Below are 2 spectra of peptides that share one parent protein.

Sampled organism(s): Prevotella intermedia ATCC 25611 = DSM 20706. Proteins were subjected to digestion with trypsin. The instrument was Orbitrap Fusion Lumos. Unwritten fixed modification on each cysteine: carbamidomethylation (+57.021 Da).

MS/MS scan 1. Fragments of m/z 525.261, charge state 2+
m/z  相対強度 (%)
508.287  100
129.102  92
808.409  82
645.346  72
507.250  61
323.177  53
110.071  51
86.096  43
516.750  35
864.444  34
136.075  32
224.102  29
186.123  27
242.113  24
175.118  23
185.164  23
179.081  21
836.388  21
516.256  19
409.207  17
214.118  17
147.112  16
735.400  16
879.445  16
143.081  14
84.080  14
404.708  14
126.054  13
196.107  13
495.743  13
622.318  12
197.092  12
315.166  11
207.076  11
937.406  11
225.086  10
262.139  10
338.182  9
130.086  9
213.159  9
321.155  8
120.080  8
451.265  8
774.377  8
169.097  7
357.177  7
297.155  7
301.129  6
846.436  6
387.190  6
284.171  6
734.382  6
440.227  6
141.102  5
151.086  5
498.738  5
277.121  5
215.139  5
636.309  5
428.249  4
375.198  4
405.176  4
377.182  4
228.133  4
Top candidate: (ac)-QAYHGLYR
Est. probability: 85%
Close rivals: none close
Annotation:
y1 +R: 175.118
y2 +Y: 338.182
y3 +L: 451.265
y4 +G: 508.287
y5 +H: 645.346
y5²⁺: 323.177
y6 +Y: 808.409
y6²⁺: 404.708
y7 +A: 879.445
y7²⁺: 440.227
b2 +(ac)-QA: 242.113
b3 +Y: 405.176
y2-NH3: 321.155
b2-H2O: 224.102
b2-NH3: 225.086
a1: 143.081
a2: 214.118
a3: 377.182
prec-H2O²⁺: 516.256
prec-NH3²⁺: 516.750
int YH: 301.129
L/I immonium: 86.096
H immonium: 110.071
Y immonium: 136.075

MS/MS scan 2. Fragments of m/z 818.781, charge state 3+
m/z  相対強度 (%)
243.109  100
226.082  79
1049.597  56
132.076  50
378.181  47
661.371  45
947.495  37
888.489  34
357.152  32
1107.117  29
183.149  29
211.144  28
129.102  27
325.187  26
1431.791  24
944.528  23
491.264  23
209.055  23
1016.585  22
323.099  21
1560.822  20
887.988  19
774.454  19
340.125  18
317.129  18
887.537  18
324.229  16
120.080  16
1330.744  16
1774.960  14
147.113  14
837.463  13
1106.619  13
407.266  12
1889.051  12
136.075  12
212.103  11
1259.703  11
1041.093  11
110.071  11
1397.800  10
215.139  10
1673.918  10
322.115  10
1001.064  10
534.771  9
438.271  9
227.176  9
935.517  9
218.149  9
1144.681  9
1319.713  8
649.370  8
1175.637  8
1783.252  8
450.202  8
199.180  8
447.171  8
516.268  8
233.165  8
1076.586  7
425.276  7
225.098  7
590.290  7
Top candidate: NQNPIITLETADKQ(deam)LLGLICAK
Est. probability: 99%
Close rivals: none close
Annotation:
y1 +K: 147.113
y2 +A: 218.149
y3 +C: 378.181
y4 +I: 491.264
y6 +GL: 661.371
y7 +L: 774.454
y8 +L: 887.537
y9 +Q(deam): 1016.585
y10 +K: 1144.681
y11 +D: 1259.703
y12 +A: 1330.744
y13 +T: 1431.791
y14 +E: 1560.822
y15 +L: 1673.918
y15²⁺: 837.463
y16 +T: 1774.960
y16²⁺: 887.988
y17²⁺ +I: 944.528
y18²⁺ +I: 1001.064
y19²⁺ +P: 1049.597
y20²⁺ +N: 1106.619
b2 +NQ: 243.109
b3 +N: 357.152
y1-H2O: 129.102
y17-H2O²⁺: 935.517
y19-NH3²⁺: 1041.093
b2-H2O: 225.098
b2-NH3: 226.082
b3-NH3: 340.125
b16-H2O²⁺: 888.489
int PI-CO: 183.149
int II-CO: 199.180
int PI: 211.144
int NP: 212.103
int IT: 215.139
int II: 227.176
int PII: 324.229
int NPI: 325.187
int PIIT: 425.276
int NPII: 438.271
y20²⁺ M+1: 1107.117

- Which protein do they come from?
  Large ribosomal subunit protein uL6 (rplF, A0A2A6EDS4).

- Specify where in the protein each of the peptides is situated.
  QAYHGLYR (66-73), NQNPIITLETADKQLLGLICAK (134-155).

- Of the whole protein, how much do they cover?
  30/188 residues (16%).